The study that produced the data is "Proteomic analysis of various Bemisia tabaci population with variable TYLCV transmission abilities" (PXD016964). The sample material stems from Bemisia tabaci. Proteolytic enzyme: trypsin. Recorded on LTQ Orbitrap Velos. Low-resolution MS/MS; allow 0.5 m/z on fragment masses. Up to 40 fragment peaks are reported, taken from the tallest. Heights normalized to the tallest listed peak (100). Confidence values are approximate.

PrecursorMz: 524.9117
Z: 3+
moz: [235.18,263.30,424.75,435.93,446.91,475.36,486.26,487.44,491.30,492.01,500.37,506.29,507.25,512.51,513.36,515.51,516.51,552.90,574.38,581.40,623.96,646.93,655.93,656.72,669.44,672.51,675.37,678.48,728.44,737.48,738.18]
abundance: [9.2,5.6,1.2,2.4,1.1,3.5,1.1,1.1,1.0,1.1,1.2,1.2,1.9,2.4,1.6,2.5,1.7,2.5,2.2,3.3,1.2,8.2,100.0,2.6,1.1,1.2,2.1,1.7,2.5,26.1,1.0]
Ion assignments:
y4+ 475.36
y5+ 574.38
y6+ 675.37
y9++ 552.90
y10++ 581.40
y11++ 655.93
y12++ 737.48
b2+ 263.30
y11-H2O++ 646.93
y12-H2O++ 728.44
a2+ 235.18
Likeliest peptide: VYC[+45.9877]GHEYTVTNLK
Estimated probability: 99%
Modifications: methylthio (MMTS) blocking on C3
Cleavages seen: 7 of 12
Protein match: hydroxyacylglutathione hydrolase (BEMITA_LOCUS2616, A0A9P0A334)
Residues: 221-233
Organism: Bemisia tabaci
Measured neutral mass: 1571.713 Da
Residues the ladder does not order: H5-Y7, T10-K13